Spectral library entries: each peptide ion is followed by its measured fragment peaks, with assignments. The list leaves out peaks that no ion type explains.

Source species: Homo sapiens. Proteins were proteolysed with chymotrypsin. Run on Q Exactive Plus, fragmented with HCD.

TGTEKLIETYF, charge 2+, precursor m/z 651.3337
102.055;4 <imm(E)>
120.081;38 <imm(F)>
131.081;2 <a2>
136.075;100 <imm(Y)>
159.076;7 <b2>
166.086;44 <y1>
199.180;9 <internal LI-CO>
213.087;4 <internal TE-H2O>
215.139;3 <internal IE-CO>
227.175;7 <internal LI>
231.096;2 <internal TE>
237.123;14 <internal TY-CO>
240.133;3 <internal EK-H2O>
242.114;2 <b3-H2O>
243.133;2 <internal IE>
258.145;2 <internal EK>
265.118;7 <internal TY>
329.149;17 <y2>
371.155;3 <b4-H2O>
389.166;3 <b4>
478.256;4 <b9-H2O^2+>
487.261;2 <b9^2+>
499.250;2 <b5-H2O>
517.261;4 <b5>
612.334;5 <b6-H2O>
630.345;11 <b6>
725.424;2 <b7-H2O>
743.428;9 <b7>
872.474;9 <b8>
955.507;13 <b9-H2O>
973.517;12 <b9>
Reliability: secure

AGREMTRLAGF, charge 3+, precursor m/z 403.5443
101.071;2 <a2>
102.055;2 <imm(E)>
104.053;6 <imm(M)>
120.081;100 <imm(F)>
129.066;2 <b2>
166.086;39 <y1>
205.098;4 <y2-H2O>
223.107;10 <y2>
393.188;3 <b7-NH3^2+>
401.703;17 <b7^2+>
414.209;2 <b4>
449.731;3 <b8-NH3^2+>
458.246;8 <b8^2+>
493.764;15 <b9^2+>
513.269;4 <b10-H2O^2+>
513.765;2 <b10-NH3^2+>
522.273;59 <b10^2+>
545.246;3 <b5>
569.293;8 <y10^2+>
646.293;3 <b6>
664.374;2 <y6>
785.367;2 <b7-NH3>
Reliability: secure

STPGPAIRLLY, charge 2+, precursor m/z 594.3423
127.087;9 <internal PG-CO>
136.076;9 <imm(Y)>
141.102;4 <internal PA-CO>
155.081;29 <internal PG>
161.092;14 <a2>
169.097;5 <internal PA>
171.077;1 <b2-H2O>
182.081;13 <y1>
189.087;12 <b2>
226.118;3 <internal GPA>
252.133;1 <internal PGP>
268.132;1 <b3-H2O>
323.171;5 <internal PGPA>
325.151;2 <b4-H2O>
423.265;60 <y7^2+>
436.252;1 <internal PGPAI>
438.278;1 <internal PAIR>
451.776;4 <y8^2+>
500.302;100 <y9^2+>
550.821;2 <y10^2+>
564.349;8 <y4>
585.336;3 <parent-H2O^2+>
592.353;2 <internal PGPAIR>
664.449;4 <internal PAIRLL>
677.434;14 <y5>
748.469;13 <y6>
845.523;42 <y7>
902.543;60 <y8>
999.598;33 <y9>
Reliability: secure

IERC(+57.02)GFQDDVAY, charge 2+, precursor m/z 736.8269
101.071;5 <imm(Q)>
102.055;7 <imm(E)>
120.081;16 <imm(F)>
136.076;28 <imm(Y)>
143.118;4 <internal VA-CO>
171.113;5 <internal VA>
182.081;73 <y1>
187.108;6 <internal DV-CO>
203.065;2 <internal DD-CO>
215.104;4 <internal DV>
215.138;9 <a2>
231.062;6 <internal DD>
243.134;13 <b2>
244.093;4 <internal QD>
253.118;38 <y2>
330.130;10 <internal DDV>
359.121;7 <internal QDD>
365.129;3 <internal C(+57.02)GF>
399.236;8 <b3>
401.167;3 <internal DDVA>
446.208;13 <b7^2+>
495.215;4 <b8-NH3^2+>
503.723;16 <b8^2+>
531.267;2 <a4>
552.233;7 <b9-H2O^2+>
552.727;13 <b9-NH3^2+>
559.266;4 <b4>
561.237;77 <b9^2+>
610.772;5 <b10^2+>
616.293;6 <b5>
637.285;3 <b11-H2O^2+>
763.355;16 <b6>
863.422;5 <a7>
891.416;12 <b7>
1006.439;11 <b8>
1104.445;3 <b9-NH3>
1121.466;100 <b9>
1220.539;21 <b10>
1263.572;8 <a11>
1291.577;13 <b11>
Reliability: secure

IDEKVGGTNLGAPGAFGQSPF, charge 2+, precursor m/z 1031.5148
101.071;8 <imm(Q)>
120.081;11 <imm(F)>
129.102;20 <internal VG-CO>
155.081;4 <internal PG>
157.097;7 <internal VG>
166.086;8 <y1>
185.092;12 <internal SP>
201.123;3 <a2>
216.098;4 <internal TN>
226.119;7 <internal GAP>
228.133;3 <internal NL>
229.118;4 <b2>
242.150;3 <internal LGA>
263.138;100 <y2>
273.118;3 <internal GTN>
332.159;4 <y3-H2O>
350.171;29 <y3>
358.165;4 <b3>
373.185;4 <internal PGAF>
420.186;5 <internal FGQS>
517.238;4 <y5-H2O>
558.266;12 <internal PGAFGQ>
567.308;5 <b5-H2O>
585.326;10 <b5>
642.346;4 <b6>
682.316;6 <y6>
782.408;3 <b8-H2O>
889.418;4 <y9-H2O>
890.401;8 <y9-NH3>
896.436;3 <b9-H2O>
907.430;52 <y9>
914.457;7 <b9>
978.465;5 <y10>
1022.497;3 <parent-H2O^2+>
1027.537;7 <b10>
1035.475;3 <y11>
1084.550;4 <b11>
1137.580;7 <b12-H2O>
1155.599;26 <b12>
1799.897;6 <b19>
Reliability: secure

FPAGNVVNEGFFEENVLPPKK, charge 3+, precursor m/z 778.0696
102.055;9 <imm(E)>
120.081;83 <imm(F)>
129.102;11 <y1-H2O>
130.086;2 <y1-NH3>
141.102;2 <internal PA-CO>
147.112;4 <y1>
169.097;3 <internal PA>
186.124;3 <internal NV-CO>
214.119;2 <internal NV>
217.133;8 <a2>
226.083;4 <internal NE-H2O>
226.155;6 <internal PK>
241.082;2 <internal EE-H2O>
244.093;7 <internal NE>
245.128;5 <b2>
249.123;4 <internal FE-CO>
259.092;3 <internal EE>
271.140;2 <internal GNV>
275.207;3 <y2>
277.118;12 <internal FE>
301.114;2 <internal NEG>
316.165;2 <b3>
323.207;14 <internal PPK>
340.161;2 <internal PAGN>
355.125;3 <internal EEN-H2O>
372.260;11 <y3>
373.135;2 <internal EEN>
406.159;4 <internal FEE>
439.229;5 <internal PAGNV>
451.302;5 <y4-H2O>
469.312;100 <y4>
487.228;2 <b5>
520.206;3 <internal FEEN>
538.295;5 <internal PAGNVV>
558.303;3 <a6>
569.273;2 <b6-NH3>
582.396;14 <y5>
586.298;9 <b6>
600.834;3 <y10^2+>
668.340;3 <b7-NH3>
681.465;5 <y6>
685.365;11 <b7>
795.507;8 <y7>
799.407;5 <b8>
911.429;2 <b9-NH3>
924.551;9 <y8>
928.453;3 <b9>
968.451;5 <b10-NH3>
985.474;11 <b10>
1053.592;12 <y9>
1115.518;6 <b11-NH3>
1132.542;12 <b11>
1200.666;8 <y10>
1279.599;3 <b12>
1280.596;3 <b12 iso1>
Reliability: probable
Lower-ranked matches: PFAGNVVNEGFFEENVLPPKK [outside chance]